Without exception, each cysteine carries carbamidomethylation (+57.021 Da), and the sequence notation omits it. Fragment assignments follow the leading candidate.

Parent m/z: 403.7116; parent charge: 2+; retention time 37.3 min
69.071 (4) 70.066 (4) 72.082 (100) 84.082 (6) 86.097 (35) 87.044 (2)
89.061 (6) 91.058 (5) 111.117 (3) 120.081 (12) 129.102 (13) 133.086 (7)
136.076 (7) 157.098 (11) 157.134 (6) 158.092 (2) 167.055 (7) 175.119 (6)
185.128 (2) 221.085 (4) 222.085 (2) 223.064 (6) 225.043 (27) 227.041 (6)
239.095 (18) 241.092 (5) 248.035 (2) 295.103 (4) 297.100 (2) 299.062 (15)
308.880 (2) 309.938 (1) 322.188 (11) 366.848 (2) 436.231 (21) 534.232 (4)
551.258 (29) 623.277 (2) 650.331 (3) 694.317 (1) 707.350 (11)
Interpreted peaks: imm(V) = 72.082; y4 = 551.258; y3 = 436.231; a2 = 129.102; imm(F) = 120.081; b2 = 157.098; y2 = 322.188; y6 = 707.350; y1 = 175.119; y4-NH3 = 534.232; y5 = 650.331; y1-NH3 = 158.092
Suggested sequence: VGVS(fo)NFR
Assignment confidence: 90%
Elemental formula: C35H55N11O11 | Intensity explained: 53% | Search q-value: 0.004 | Taxon: Arabidopsis thaliana | Precursor neutral mass: 805.409 Da | Order not fixed by the main ion series: none

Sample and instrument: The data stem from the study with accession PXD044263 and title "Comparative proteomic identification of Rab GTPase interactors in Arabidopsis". Material from Arabidopsis thaliana was analysed. Sample conditions: strain: Col-0; material: roots; treatment: naphthyl acetic acid; dose: 5 µM; time: 3 days after treatment (17 days growth); medium: 0.3x Murashige and Skoog, 1% sucrose, liquid; extract: anti-GFP co-immunoprecipitation of crosslinked microsomes. Protease: trypsin. Acquisition instrument: Q Exactive.